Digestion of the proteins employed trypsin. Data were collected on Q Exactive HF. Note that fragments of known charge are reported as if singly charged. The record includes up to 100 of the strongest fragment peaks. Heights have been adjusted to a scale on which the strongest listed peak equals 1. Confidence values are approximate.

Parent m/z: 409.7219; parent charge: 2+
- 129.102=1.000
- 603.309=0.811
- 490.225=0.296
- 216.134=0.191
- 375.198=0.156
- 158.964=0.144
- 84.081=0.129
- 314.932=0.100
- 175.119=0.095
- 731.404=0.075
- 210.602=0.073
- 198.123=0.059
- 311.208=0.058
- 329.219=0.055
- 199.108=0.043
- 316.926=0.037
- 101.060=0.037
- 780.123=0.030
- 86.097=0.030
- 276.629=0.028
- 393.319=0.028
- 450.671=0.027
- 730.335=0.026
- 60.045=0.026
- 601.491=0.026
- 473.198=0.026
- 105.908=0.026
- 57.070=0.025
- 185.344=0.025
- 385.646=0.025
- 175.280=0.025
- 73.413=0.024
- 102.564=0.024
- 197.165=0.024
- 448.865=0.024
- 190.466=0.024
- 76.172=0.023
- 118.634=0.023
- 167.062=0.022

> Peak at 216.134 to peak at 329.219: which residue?
gap=113.085; residue=leucine or isoleucine (L/I); residue mass=113.084

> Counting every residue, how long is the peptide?
7 residues.

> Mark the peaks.
60.045 a1; 84.081 immonium K-NH3; 86.097 immonium L/I; 175.119 y1; 198.123 b2-H2O; 199.108 b2-NH3; 216.134 b2; 311.208 b3-H2O; 329.219 b3; 375.198 y3; 473.198 y4-NH3; 490.225 y4; 603.309 y5; 731.404 y6

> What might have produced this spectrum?
SKLDAER - firm, 99%